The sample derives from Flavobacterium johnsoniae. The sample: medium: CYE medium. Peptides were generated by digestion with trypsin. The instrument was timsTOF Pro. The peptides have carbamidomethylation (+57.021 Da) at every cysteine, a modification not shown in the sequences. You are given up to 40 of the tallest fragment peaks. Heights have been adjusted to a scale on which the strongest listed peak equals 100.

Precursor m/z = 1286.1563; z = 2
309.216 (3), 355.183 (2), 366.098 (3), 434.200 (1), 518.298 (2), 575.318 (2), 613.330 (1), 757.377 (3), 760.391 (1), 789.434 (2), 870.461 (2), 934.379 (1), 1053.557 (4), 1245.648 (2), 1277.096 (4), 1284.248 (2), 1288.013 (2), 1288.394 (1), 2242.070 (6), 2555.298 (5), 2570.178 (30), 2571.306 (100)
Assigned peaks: prec at 2571.306, y(7) at 757.377, b(4) at 518.298, y(8) at 870.461, b(5) at 575.318, y(5) at 613.330
Proposed peptide: LLYQGNVQINDSNEILGSFGYVK [uncertain]
Measured neutral mass: 2570.298 Da